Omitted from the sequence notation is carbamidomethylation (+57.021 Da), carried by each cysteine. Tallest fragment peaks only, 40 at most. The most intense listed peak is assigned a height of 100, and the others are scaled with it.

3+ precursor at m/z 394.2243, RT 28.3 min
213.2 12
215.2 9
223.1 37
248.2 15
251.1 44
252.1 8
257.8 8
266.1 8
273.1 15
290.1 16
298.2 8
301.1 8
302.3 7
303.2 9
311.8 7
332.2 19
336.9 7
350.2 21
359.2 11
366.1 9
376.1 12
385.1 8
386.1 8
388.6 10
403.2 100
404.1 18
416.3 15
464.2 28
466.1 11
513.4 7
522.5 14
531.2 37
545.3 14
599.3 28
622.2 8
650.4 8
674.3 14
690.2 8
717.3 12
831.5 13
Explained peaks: 403.2 y3+, 251.1 b2+, 223.1 a2+, 531.2 y4+, 464.2 b4+, 350.2 b3+ or y5-H2O++, 332.2 b3-H2O+, 404.1 y3+ isotope, 290.1 y2+, 416.3 y6++, 522.5 y8++, 831.5 y6+, 717.3 y5+, 359.2 y5++, 466.1 y7++, 266.1 y4++, 650.4 b5+
Candidates, best first:
#1 HLVNWKLDR	very high, 99%
Chemical formula: C54H85N17O13 | Calculated mass: 1179.6513 Da | Intensity explained: 63% | Species: Bacillus subtilis | Order not shown by the fragments: D8-R9

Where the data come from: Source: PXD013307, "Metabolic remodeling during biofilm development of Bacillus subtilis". The sample analysed here came from Bacillus subtilis subsp. subtilis NCIB 3610 = ATCC 6051 = DSM 10. Sample details: strain: NCIB 3610; material: pellicle biofilm cells; time: 32 h. Enzymatic digestion was performed using trypsin. Fragmentation by HCD. Fragments were measured at unit resolution, so match them within 0.5 m/z.